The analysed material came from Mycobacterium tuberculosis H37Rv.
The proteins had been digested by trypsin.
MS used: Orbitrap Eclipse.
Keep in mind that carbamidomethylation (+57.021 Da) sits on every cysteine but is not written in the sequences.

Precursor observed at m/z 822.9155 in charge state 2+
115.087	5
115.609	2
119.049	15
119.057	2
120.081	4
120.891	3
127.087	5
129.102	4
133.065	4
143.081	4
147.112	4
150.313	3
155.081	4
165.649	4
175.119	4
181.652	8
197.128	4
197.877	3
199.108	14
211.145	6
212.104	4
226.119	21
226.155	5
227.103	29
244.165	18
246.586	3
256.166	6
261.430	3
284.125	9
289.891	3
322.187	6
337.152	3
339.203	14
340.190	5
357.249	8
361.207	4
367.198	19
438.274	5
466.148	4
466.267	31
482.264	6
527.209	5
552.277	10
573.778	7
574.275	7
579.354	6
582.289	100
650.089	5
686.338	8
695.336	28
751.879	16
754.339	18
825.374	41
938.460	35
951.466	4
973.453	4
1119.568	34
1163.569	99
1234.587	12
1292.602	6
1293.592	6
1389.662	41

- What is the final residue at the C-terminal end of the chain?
  Arginine, i.e. R.

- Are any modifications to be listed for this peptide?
  No, there is none to report.

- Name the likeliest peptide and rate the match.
  AALPEPQIASDTEFR
Match probability: 0.99
Next best: -

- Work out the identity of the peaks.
  115.087 = a2, 120.081 = immonium F, 143.081 = b2, 175.119 = y1, 199.108 = int. PE-CO, 211.145 = int. LP, 226.119 = int. PQ, 227.103 = int. PE, 256.166 = b3, 322.187 = y2, 339.203 = int. PQI, 340.190 = int. LPE, 482.264 = b5, 552.277 = y4, 573.778 = y10-NH3++, 574.275 = y10-NH3++ isotope, 582.289 = y10++, 695.336 = y12++, 751.879 = y13++, 754.339 = y6, 825.374 = y7, 938.460 = y8, 1163.569 = y10, 1292.602 = y11, 1389.662 = y12
Further peaks fit a co-eluting peptide: GPEGADPASVAFDAVDK, charge 2, m/z 823.39; its peaks: 147.112 = y1, 155.081 = b2, 284.125 = b3, 361.207 = y3, 527.209 = b6, 1119.568 = y11